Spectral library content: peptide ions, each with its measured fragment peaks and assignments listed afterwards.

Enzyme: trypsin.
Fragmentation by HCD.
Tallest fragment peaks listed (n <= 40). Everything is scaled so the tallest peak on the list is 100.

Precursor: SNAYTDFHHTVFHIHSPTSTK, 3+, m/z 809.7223
• (110.072, 73) "imm. H"
• (129.103, 40) "y1-H2O"
• (130.087, 16) "y1-NH3"
• (136.076, 25) "imm. Y"
• (147.113, 27) "y1"
• (157.061, 18)
• (175.120, 21)
• (202.083, 99) "b2"
• (204.135, 25)
• (227.176, 13)
• (273.120, 54) "b3"
• (314.210, 12)
• (315.168, 16)
• (333.179, 29)
• (359.241, 13)
• (380.147, 17) "internal YTD"
• (391.162, 12)
• (493.231, 13)
• (496.242, 20)
• (533.296, 35) "y5"
• (583.275, 54)
• (620.329, 34) "y6"
• (666.333, 15)
• (746.394, 15) "y13 2+"
• (757.387, 39) "y7"
• (791.428, 15)
• (792.401, 19)
• (811.432, 100)
• (811.889, 23)
• (816.401, 17)
• (870.475, 16) "y8"
• (975.500, 15)
• (996.493, 24) "y17 2+"
• (1050.483, 32)
• (1078.032, 16) "y18 2+"
• (1130.581, 17)
• (1154.578, 19)
• (1209.616, 30)
• (1253.650, 12)
• (1354.713, 14) "y12"
Est. probability: 99%

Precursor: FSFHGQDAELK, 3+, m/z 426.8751
• (110.072, 17) "imm. H"
• (120.081, 100) "imm. F"
• (129.103, 12) "y1-H2O"
• (130.087, 7) "y1-NH3"
• (136.076, 9)
• (147.113, 12) "y1"
• (158.093, 1)
• (159.077, 1)
• (162.092, 3)
• (166.062, 1)
• (175.120, 4)
• (195.088, 2) "internal HG"
• (207.114, 12) "a2"
• (235.109, 2) "b2"
• (257.141, 2) "internal FH-CO"
• (260.198, 9) "y2"
• (268.108, 1)
• (285.136, 3) "internal FH"
• (316.113, 1) "internal DAE"
• (354.160, 4) "internal SFH-H2O"
• (372.169, 5) "internal SFH"
• (411.150, 6)
• (438.173, 3) "internal HGQD"
• (449.226, 13) "y8 2+"
• (460.274, 3) "y4"
• (501.194, 1)
• (532.273, 1)
• (566.273, 3) "y10 2+"
• (574.213, 5)
• (575.307, 2) "y5"
• (638.254, 4)
• (672.276, 2)
• (709.442, 2)
• (727.451, 1)
• (743.330, 2)
• (751.337, 2)
• (752.352, 2)
• (760.387, 12) "y7"
• (872.352, 4)
• (897.451, 3) "y8"
Est. probability: 99%